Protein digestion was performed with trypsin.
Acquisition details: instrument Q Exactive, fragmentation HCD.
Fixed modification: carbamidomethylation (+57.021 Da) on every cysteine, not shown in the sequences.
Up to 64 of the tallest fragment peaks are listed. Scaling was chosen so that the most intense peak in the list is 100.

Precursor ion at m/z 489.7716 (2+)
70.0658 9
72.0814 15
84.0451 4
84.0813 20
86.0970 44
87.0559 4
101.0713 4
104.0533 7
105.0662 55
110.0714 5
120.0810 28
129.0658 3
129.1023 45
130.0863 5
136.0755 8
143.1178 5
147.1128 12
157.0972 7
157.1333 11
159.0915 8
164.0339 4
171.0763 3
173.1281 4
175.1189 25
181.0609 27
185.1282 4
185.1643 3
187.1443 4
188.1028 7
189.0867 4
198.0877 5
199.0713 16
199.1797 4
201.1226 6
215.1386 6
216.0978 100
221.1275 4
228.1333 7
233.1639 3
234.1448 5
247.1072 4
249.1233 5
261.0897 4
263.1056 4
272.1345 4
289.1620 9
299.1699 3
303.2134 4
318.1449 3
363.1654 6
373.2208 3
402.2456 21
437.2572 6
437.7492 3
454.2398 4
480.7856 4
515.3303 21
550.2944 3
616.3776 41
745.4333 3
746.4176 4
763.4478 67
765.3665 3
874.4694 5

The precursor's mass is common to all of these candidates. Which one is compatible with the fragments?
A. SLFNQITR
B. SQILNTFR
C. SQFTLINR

Answer: C (SQFTLINR). b and y ions matched to peaks: 2 for A, 3 for B and 8 for C.

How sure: very high, 99%
Fragment annotation:
mz,ion
84.0451,Q-NH3 immonium
86.0970,L/I immonium
87.0559,N immonium
101.0713,Q immonium
120.0810,F immonium
175.1189,y1+
187.1443,TL-CO internal
188.1028,a2+
198.0877,b2-H2O+
199.0713,b2-NH3+
215.1386,TL internal
216.0978,b2+
221.1275,FT-CO internal
228.1333,IN internal
249.1233,FT internal
272.1345,y2-NH3+
289.1620,y2+
363.1654,b3+
373.2208,y6-H2O++
402.2456,y3+
515.3303,y4+
616.3776,y5+
745.4333,y6-H2O+
746.4176,y6-NH3+
763.4478,y6+